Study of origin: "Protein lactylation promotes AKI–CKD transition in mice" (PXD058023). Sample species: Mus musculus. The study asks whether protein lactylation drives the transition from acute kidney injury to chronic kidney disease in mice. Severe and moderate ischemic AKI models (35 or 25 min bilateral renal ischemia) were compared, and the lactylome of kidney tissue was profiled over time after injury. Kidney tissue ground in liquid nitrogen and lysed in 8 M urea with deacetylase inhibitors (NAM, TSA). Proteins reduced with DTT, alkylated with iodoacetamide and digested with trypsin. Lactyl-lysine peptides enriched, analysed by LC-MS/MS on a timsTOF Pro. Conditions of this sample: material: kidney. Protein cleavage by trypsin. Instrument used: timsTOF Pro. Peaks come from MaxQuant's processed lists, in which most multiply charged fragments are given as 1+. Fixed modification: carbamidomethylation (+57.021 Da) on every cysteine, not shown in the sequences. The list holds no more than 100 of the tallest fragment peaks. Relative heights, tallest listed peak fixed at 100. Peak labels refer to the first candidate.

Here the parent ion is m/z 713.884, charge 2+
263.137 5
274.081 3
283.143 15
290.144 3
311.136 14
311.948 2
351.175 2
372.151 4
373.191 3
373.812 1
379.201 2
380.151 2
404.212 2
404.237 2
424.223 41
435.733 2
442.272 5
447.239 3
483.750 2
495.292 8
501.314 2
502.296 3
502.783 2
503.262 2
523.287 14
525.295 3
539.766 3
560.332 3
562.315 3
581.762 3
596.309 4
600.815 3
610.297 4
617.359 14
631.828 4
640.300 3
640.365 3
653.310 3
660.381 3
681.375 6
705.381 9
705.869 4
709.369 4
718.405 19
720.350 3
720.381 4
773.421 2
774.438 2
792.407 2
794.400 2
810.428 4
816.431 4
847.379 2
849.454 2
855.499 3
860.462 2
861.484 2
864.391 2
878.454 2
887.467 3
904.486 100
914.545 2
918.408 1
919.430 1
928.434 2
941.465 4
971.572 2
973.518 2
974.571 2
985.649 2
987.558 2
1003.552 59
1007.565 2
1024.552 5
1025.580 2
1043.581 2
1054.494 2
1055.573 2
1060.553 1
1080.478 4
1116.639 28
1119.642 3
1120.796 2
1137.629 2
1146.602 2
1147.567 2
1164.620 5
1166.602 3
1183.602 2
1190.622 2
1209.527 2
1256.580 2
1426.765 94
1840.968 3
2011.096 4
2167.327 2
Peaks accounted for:
290.144,y2
617.359,y4
718.405,y5
904.486,y6
1003.552,y7
1116.639,y8
640.365,y9^2
311.136,b2
424.223,b3
523.287,b4
709.369,b5
810.428,b6
1024.552,b7
1137.629,b8
887.467,y6-NH3
792.407,b6-H2O
1119.642,b8-H2O
283.143,a2
495.292,a4
681.375,a5
705.381,prec-NH3^2
1426.765,prec
Leading candidate: FYIVWTK[hydroxyisobutyryl]LDR
ID confidence: 0.90
Modified residues: hydroxyisobutyrylation on K7
Molecular formula: C70H103N15O17
Theoretical neutral mass: 1425.7656 Da
Bond coverage: 8 of 9
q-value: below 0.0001